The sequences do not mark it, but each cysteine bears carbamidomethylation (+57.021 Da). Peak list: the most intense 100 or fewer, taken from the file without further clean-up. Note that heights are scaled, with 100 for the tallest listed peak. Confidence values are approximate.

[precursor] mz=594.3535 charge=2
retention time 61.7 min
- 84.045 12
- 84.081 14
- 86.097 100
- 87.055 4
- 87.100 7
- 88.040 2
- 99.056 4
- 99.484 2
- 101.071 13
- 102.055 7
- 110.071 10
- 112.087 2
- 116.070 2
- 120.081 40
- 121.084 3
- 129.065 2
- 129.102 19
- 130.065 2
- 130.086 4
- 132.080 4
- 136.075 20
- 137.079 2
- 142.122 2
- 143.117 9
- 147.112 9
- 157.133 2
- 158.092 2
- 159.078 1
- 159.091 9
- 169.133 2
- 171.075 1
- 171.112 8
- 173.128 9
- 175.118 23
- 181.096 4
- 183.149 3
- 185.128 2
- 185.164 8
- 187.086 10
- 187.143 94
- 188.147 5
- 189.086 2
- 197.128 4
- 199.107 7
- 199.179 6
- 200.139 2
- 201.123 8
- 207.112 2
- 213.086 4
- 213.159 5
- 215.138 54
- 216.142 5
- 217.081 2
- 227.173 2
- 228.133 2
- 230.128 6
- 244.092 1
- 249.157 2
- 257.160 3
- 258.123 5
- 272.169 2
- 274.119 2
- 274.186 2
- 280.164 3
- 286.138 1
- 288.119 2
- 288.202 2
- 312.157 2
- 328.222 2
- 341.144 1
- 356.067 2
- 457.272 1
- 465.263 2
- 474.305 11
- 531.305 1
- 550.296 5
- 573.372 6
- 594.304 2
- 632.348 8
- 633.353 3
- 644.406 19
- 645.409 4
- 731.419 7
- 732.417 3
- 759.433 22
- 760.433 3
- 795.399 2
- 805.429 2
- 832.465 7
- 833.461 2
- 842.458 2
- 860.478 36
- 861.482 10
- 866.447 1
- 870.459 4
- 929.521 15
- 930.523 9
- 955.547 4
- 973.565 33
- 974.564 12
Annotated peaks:
- 175.118: y1 +R
- 274.186: y2 +V
- 474.305: y4 +SI
- 573.372: y5 +V
- 644.406: y6 +A
- 759.433: y7 +D
- 860.478: y8 +T
- 973.565: y9 +L
- 215.138: b2 +TL
- 328.222: b3 +L
- 158.092: y1-NH3
- 257.160: y2-NH3
- 457.272: y4-NH3
- 955.547: y9-H2O
- 197.128: b2-H2O
- 187.143: a2
- 143.117: internal AV-CO
- 171.112: internal AV
- 173.128: internal SI-CO
- 185.164: internal IV-CO
- 189.086: internal TD-CO
- 199.179: internal LL-CO
- 201.123: internal SI
- 213.159: internal IV
- 217.081: internal TD
- 227.173: internal LL
- 286.138: internal DAV
- 288.119: internal TDA
- 86.097: imm(L/I)
- 88.040: imm(D)
- 112.087: imm(R-NH3)
- 87.100: imm(L/I) 13C
- 188.147: a2 13C
- 216.142: b2 13C
- 645.409: y6 13C
- 760.433: y7 13C
- 861.482: y8 13C
- 974.564: y9 13C
Best match: TLLTDAVSIVR 0.99
PTMs: none; Chemical formula: C52H94N14O17; Precursor error: +0.3 ppm; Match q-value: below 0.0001; Protein: PDZ domain-containing protein (PHATRDRAFT_49932, B7GCC8); Taxon: Phaeodactylum tricornutum

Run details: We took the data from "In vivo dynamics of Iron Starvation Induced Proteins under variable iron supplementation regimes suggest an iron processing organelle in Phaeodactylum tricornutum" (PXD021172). The origin of the sample is Phaeodactylum tricornutum. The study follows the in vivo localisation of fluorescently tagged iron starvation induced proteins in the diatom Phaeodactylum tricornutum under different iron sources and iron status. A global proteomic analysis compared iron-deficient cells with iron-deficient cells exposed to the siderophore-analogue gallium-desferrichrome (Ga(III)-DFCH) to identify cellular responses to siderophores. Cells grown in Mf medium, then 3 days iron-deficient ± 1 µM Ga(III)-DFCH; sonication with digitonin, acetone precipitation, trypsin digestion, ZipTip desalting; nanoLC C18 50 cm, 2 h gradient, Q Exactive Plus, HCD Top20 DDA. Proteins were digested with trypsin. MS instrument: Q Exactive Plus.